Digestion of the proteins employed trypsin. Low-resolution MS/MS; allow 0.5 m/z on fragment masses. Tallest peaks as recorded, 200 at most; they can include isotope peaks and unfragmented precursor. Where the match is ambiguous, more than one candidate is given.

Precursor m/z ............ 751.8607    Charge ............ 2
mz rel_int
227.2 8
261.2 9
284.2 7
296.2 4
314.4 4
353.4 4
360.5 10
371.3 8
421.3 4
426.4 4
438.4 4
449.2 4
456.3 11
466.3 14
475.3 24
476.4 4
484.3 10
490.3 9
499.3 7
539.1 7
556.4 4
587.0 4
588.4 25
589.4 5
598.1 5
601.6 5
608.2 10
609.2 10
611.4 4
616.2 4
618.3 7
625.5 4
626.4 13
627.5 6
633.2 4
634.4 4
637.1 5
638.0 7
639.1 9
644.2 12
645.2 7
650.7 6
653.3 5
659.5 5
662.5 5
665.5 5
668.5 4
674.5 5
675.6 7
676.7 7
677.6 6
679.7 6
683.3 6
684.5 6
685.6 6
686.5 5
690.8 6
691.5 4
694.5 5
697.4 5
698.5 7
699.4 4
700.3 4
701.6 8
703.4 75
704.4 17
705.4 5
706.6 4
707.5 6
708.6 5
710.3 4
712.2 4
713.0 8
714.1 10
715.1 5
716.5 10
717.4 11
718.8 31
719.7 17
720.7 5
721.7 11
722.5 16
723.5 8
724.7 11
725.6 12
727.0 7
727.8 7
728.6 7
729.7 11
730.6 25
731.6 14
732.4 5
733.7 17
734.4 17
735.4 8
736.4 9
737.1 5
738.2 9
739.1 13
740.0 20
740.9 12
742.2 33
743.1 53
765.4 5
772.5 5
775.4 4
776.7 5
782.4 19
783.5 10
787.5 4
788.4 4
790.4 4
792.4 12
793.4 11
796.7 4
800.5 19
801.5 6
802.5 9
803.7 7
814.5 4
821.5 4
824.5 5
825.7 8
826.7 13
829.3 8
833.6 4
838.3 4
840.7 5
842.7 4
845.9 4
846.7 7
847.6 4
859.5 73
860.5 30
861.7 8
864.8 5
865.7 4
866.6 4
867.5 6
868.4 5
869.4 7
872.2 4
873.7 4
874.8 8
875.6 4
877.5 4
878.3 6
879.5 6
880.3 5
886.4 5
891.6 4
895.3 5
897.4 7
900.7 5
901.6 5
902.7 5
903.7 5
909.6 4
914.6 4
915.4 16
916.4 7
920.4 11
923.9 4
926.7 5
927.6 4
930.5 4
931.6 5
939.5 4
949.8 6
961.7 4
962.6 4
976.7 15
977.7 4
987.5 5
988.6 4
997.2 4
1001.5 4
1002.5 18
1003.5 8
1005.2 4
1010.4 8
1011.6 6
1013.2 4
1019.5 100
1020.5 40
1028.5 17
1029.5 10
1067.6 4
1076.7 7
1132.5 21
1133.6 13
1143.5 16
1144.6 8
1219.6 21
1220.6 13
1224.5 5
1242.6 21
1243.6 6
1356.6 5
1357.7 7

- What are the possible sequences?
  #1 GPESLC[Carbamidomethyl]GVDLDVNK, probability 0.99

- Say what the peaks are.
  y2 at 261.2 | b3 at 284.2 | a5 at 456.3 | b5-H2O at 466.3 | y4 at 475.3 | y4 isotope at 476.4 | b5 at 484.3 | y5 at 588.4 | y5 isotope at 589.4 | b6 at 644.2 | y6 at 703.4 | y6 isotope at 704.4 | precursor-H2O++ at 743.1 | b8-H2O at 782.4 | b8-H2O isotope at 783.5 | b8 at 800.5 | b8 isotope at 801.5 | y7 at 802.5 | y8 at 859.5 | y8 isotope at 860.5 | b9-H2O at 897.4 | b9 at 915.4 | b9 isotope at 916.4 | y9-H2O at 1001.5 | y9-NH3 at 1002.5 | y9-NH3 isotope at 1003.5 | b10-H2O at 1010.4 | y9 at 1019.5 | y9 isotope at 1020.5 | b10 at 1028.5 | b10 isotope at 1029.5 | y10 at 1132.5 | y10 isotope at 1133.6 | b11 at 1143.5 | b11 isotope at 1144.6 | y11 at 1219.6 | y11 isotope at 1220.6 | b12 at 1242.6 | b12 isotope at 1243.6 | b13 at 1356.6